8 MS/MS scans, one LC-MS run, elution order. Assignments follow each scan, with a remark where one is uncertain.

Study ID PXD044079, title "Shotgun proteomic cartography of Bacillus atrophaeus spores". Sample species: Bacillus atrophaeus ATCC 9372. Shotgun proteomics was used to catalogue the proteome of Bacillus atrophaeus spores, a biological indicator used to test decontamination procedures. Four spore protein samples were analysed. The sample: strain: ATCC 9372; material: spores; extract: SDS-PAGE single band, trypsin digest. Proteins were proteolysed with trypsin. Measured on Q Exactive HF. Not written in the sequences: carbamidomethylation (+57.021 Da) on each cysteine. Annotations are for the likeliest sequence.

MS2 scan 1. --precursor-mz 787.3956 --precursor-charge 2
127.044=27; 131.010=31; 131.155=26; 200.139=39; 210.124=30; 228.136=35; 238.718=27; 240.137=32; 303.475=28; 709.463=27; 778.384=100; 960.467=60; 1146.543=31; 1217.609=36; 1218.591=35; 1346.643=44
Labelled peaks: 960.467 (y9), 1217.609 (y12 +ASV), 1346.643 (y13 +E), 228.136 (b2 +QV), 210.124 (b2-H2O), 200.139 (a2), 778.384 (parent-H2O^2)
Peptide candidates: {"QVEASVANNEADKAK": "60%", "none of these": "40%"}

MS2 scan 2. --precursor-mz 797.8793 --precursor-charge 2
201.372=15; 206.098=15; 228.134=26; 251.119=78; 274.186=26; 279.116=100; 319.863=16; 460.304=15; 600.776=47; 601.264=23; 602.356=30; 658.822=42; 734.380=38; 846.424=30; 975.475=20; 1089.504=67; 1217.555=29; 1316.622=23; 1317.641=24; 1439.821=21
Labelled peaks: 274.186 (y2 +VR), 602.356 (y5 +AKE), 846.424 (y7 +ED), 975.475 (y8 +E), 1089.504 (y9 +N), 1217.555 (y10 +Q), 1316.622 (y11 +V), 658.822 (y11^2), 279.116 (b2 +MF), 600.776 (y10-NH3^2), 251.119 (a2), 228.134 (int(VQ))
Peptide candidates: {"MFVQNEEDAKEVR": "99%"}
Mods: none | Elemental formula: C67H107N19O24S | Mass error: -1.0 ppm | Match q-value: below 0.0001

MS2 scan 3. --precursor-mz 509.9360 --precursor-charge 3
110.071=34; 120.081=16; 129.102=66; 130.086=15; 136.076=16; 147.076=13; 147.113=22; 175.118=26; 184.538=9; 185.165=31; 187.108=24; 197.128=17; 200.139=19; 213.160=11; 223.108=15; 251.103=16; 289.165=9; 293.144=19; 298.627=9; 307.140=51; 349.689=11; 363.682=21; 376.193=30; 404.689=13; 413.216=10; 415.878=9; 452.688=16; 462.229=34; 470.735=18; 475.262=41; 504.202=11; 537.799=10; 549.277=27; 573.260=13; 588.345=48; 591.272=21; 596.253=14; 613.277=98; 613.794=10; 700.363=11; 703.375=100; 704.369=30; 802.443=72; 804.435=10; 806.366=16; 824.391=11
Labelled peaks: 175.118 (y1 +R), 289.165 (y2 +N), 376.193 (y3 +S), 475.262 (y4 +V), 588.345 (y5 +L), 703.375 (y6 +D), 802.443 (y7 +V), 700.363 (y12^2), 613.277 (b5), 307.140 (b5^2), 363.682 (b6^2 +I), 413.216 (b7^2 +V), 470.735 (b8^2 +D), 549.277 (b5-CH4SO), 596.253 (b5-NH3), 298.627 (b5-NH3^2), 185.165 (int(IV-CO)), 187.108 (int(VS)), 213.160 (int(IV)), 110.071 (H immonium)
Peptide candidates: {"KM[+15.9949]AEHIVDLVSNR": "99%"}
Mods: oxidation on M2 | Elemental formula: C64H110N20O21S | Mass error: -0.9 ppm | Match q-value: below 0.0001

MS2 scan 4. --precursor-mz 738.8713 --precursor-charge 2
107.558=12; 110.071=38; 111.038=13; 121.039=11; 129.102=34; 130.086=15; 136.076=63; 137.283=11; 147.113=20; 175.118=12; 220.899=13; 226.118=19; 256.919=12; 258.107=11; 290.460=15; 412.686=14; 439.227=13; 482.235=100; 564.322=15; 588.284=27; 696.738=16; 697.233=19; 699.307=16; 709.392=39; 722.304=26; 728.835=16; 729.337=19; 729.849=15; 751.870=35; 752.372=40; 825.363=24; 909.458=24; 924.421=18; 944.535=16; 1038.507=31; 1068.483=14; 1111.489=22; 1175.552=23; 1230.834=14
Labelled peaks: 147.113 (y1 +K), 909.458 (y8), 1038.507 (y9 +E), 1175.552 (y10 +H), 588.284 (y10^2), 439.227 (b4), 1068.483 (b10), 129.102 (y1-H2O), 130.086 (y1-NH3), 729.849 (parent-H2O^2), 110.071 (H immonium), 136.076 (Y immonium)
Peptide candidates: {"TSIHEDTNIGYVK": "90%"}
Mods: none | Elemental formula: C64H101N17O23 | Mass error: +1.6 ppm | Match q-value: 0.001

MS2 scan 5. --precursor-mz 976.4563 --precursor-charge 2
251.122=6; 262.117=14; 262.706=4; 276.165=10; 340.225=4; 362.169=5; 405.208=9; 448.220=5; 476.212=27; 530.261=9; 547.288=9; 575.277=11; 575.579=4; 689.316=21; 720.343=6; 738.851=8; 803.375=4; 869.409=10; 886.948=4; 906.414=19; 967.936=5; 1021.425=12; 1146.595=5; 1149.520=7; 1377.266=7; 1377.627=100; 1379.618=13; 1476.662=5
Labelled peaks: 276.165 (y2 +TR), 405.208 (y3 +E), 720.343 (y6 +VTD), 906.414 (y8 +GE), 1021.425 (y9 +D), 1149.520 (y10 +K), 1377.627 (y12 +PM), 689.316 (y12^2), 738.851 (y13^2 +V), 869.409 (y15^2 +FN), 362.169 (b3 +VDF), 476.212 (b4 +N), 575.277 (b5 +V), 803.375 (b7 +PM), 448.220 (a4), 547.288 (a5), 967.936 (parent-NH3^2), 262.117 (int(FN))
Peptide candidates: {"VDFNVPMKDGEVTDETR": "99%"}
Mods: none | Elemental formula: C82H130N22O31S | Mass error: -0.6 ppm | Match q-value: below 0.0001

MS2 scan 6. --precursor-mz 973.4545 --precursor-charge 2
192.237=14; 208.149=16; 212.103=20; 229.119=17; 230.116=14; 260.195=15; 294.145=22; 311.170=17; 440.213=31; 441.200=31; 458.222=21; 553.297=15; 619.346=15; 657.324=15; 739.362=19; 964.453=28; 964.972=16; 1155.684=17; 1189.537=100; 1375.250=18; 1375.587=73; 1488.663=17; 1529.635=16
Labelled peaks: 260.195 (y2 +IK), 619.346 (y5 +MVE), 1189.537 (y10), 1375.587 (y12 +GE), 1488.663 (y13 +I), 230.116 (b2 +QT), 458.222 (b4 +VE), 212.103 (b2-H2O), 311.170 (b3-H2O), 440.213 (b4-H2O), 441.200 (b4-NH3), 553.297 (b5-H2O), 739.362 (b7-H2O), 964.453 (parent-H2O^2), 229.119 (int(VE))
Peptide candidates: {"QTVEIGEPDENDMVEIK": "90%"}
Mods: none | Elemental formula: C81H132N20O33S | Mass error: -2.2 ppm | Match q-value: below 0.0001

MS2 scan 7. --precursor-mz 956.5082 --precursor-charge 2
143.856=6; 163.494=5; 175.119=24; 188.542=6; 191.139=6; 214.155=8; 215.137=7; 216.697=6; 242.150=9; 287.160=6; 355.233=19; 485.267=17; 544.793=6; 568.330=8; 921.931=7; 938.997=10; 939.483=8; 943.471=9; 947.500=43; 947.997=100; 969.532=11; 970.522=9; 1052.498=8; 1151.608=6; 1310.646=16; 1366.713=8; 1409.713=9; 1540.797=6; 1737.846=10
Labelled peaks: 175.119 (y1 +R), 969.532 (y7), 242.150 (b2 +QL), 355.233 (b3 +L), 1310.646 (y11-NH3), 1409.713 (y12-NH3), 214.155 (a2), 947.500 (parent-H2O^2), 947.997 (parent-NH3^2)
Peptide candidates: {"QLLMVSGVDRYYQIAR": "90%"}
Mods: none | Elemental formula: C85H138N24O24S | Mass error: -0.9 ppm | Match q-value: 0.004

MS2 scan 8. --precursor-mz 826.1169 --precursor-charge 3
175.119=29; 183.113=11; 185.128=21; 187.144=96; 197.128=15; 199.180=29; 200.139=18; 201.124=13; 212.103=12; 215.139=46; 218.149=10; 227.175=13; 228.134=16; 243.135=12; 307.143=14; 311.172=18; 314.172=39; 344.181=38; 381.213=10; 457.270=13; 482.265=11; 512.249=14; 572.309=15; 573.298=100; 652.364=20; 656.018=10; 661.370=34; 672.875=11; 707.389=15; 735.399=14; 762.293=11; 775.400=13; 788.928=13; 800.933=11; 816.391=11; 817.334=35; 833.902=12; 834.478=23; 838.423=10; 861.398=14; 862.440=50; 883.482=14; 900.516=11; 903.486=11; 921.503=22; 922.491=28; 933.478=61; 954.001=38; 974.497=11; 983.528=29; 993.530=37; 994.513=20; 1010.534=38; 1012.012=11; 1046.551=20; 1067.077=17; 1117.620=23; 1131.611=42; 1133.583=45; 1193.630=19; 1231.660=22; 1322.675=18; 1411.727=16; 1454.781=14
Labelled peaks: 218.149 (y2 +AK), 381.213 (y3 +Y), 482.265 (y4 +T), 652.364 (y6 +GI), 838.423 (y8 +AD), 788.928 (y15^2), 954.001 (y18^2 +NTD), 1010.534 (y19^2 +L), 1067.077 (y20^2 +I), 1131.611 (y21^2 +E), 215.139 (b2 +TI), 344.181 (b3 +E), 457.270 (b4 +I), 200.139 (y2-H2O), 201.124 (y2-NH3), 197.128 (b2-H2O), 187.144 (a2)
Peptide candidates: {"TIEILNTDAEGRLVLADGITYAK": "90%"}
Mods: none | Elemental formula: C109H182N28O37 | Mass error: +2.7 ppm | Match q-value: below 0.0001